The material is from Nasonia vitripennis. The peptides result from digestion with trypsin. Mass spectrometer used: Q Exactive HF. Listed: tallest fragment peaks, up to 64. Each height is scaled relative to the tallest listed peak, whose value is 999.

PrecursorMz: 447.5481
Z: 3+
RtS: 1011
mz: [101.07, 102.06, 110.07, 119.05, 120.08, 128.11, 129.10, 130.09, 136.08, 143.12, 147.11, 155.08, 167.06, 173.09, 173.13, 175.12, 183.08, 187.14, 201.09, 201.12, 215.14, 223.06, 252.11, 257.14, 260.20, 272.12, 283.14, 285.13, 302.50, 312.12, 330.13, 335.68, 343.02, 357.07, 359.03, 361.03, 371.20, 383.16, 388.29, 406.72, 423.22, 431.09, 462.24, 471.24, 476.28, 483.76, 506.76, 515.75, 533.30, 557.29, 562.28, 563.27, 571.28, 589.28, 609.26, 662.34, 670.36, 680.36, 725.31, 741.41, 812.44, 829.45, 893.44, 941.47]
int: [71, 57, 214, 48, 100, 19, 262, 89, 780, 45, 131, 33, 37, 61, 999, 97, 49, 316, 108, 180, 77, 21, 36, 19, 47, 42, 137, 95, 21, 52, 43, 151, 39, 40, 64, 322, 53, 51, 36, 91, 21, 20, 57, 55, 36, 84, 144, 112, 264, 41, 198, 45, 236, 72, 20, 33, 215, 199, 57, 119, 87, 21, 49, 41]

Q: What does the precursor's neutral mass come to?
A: A neutral mass of 1339.622 Da follows from (m/z − 1.00728) × 3.

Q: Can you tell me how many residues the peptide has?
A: The peptide has 10 residues.

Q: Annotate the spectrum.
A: 102.06 [imm(E)] | 110.07 [imm(H)] | 120.08 [imm(F)] | 129.10 [y1-H2O] | 130.09 [y1-NH3] | 136.08 [imm(Y)] | 147.11 [y1] | 260.20 [y2] | 283.14 [a2] | 388.29 [y3] | 483.76 [y8-CH4SO^2] | 515.75 [y8^2] | 557.29 [y9-CH4SO^2] | 589.28 [y9^2] | 893.44 [y7]

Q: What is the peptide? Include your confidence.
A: YFHNEM(ox)DKLK
Reliability: 0.99

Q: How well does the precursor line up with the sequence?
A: Against the calculated m/z of 447.5483, the error is -0.4 ppm.